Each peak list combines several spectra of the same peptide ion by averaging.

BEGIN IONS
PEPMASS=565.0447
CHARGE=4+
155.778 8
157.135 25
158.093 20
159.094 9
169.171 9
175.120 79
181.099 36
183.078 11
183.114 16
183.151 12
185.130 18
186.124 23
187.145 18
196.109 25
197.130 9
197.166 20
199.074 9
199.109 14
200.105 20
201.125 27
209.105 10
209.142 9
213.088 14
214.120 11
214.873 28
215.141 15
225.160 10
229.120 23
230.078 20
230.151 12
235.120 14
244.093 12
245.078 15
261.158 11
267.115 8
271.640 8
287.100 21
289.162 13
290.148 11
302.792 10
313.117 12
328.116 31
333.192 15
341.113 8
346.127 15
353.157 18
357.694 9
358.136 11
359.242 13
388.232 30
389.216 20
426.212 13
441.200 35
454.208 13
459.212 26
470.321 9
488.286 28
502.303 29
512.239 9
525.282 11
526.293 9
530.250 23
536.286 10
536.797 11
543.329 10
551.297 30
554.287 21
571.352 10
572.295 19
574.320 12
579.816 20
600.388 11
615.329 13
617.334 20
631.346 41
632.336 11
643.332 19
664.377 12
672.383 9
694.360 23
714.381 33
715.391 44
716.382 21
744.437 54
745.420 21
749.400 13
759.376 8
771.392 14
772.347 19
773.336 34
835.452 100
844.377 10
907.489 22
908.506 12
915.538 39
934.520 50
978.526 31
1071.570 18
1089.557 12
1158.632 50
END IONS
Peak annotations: 175.120 y1; 289.162 y2; 388.232 y3; 551.297 y4; 664.377 y5; 835.452 y7; 934.520 y8; 1071.570 y9; 536.286 y9^2+; 615.329 y11^2+; 694.360 y13^2+; 229.120 b2; 459.212 b4; 572.295 b5; 643.332 b6; 771.392 b7; 158.093 y1-NH3; 441.200 b4-H2O; 554.287 b5-H2O; 201.125 a2; 328.116 internal DET-H2O; 346.127 internal DET; 353.157 internal GSAH; 536.797 y9^2+ iso1
What it could be:
- IDETIAQVTGSAHVGNLYVNR 0.99
Theoretical neutral mass: 2256.1499 Da; Bonds covered: 15 of 20; Protein match: Bifunctional protein PutA (putA, P09546); Location: 1056-1076; Order not fixed by the main ion series: I1-D2, E3-T4, T9-G10, S11-A12, G15-N16

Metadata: Sample source (organism): Escherichia coli. Fragmentation technique: HCD.